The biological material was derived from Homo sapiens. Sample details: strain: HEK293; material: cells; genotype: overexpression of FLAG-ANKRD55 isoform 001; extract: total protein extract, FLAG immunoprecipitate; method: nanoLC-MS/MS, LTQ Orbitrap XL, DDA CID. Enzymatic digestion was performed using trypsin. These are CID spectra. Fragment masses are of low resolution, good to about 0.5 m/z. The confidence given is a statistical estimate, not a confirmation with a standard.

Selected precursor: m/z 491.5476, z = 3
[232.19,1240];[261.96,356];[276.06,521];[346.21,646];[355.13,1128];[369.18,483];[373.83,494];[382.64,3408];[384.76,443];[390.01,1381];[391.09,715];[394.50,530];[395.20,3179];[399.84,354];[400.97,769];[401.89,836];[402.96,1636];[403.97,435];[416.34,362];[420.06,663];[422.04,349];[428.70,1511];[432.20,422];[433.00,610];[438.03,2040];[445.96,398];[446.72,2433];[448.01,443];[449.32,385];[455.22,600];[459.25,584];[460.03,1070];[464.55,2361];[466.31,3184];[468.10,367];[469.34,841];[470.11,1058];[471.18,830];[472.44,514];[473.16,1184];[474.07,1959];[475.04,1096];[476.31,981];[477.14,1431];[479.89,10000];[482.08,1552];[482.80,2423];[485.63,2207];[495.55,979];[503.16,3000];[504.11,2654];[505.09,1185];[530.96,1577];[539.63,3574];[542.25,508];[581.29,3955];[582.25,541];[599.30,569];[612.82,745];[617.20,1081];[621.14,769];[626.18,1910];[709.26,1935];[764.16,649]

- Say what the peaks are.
  581.29 y5 | 539.63 b10++ | 382.64 b7++ | 466.31 y4 | 395.20 y3 | 503.16 b5 | 446.72 b8++ | 709.26 y6 | 428.70 y7++ | 390.01 b4 | 232.19 y2 | 355.13 y6++ | 617.20 b6 | 764.16 b7 | 582.25 y5 13C | 276.06 b3 | 542.25 y9++

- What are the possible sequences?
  {"M(+15.99)GANINM(+15.99)QDAYGR": "high"}

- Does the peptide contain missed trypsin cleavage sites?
  Count: 0.

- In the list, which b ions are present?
  b3, b4, b5, b6, b7, b8 and b10.